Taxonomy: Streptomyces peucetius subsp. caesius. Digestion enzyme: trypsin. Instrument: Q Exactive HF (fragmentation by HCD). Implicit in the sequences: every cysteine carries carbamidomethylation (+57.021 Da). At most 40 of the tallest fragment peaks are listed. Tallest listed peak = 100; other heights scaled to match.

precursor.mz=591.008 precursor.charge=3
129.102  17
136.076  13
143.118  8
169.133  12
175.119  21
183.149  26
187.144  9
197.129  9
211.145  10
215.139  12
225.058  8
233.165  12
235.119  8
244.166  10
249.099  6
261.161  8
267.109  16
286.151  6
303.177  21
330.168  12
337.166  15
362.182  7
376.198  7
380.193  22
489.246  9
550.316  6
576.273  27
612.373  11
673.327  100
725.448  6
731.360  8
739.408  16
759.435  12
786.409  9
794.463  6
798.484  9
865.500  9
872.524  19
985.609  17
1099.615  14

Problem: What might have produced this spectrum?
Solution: LFLKQELLLPSGEQR
P(correct): 0.99

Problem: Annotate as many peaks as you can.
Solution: 175.119 (y1), 303.177 (y2), 489.246 (y4), 576.273 (y5), 673.327 (y6), 337.166 (y6++), 786.409 (y7), 261.161 (b2), 759.435 (b6), 872.524 (b7), 985.609 (b8), 286.151 (y2-NH3), 233.165 (a2), 183.149 (internal-LP-CO), 211.145 (internal-LP)

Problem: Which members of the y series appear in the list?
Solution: y1, y2, y4, y5, y6 and y7.

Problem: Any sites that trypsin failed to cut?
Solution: 1, C-terminal to K4.

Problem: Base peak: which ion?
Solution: Peak at m/z 673.327, assigned y6: the last 6 residues (PSGEQR), charge 1+.

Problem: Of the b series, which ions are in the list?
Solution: b2, b6, b7 and b8.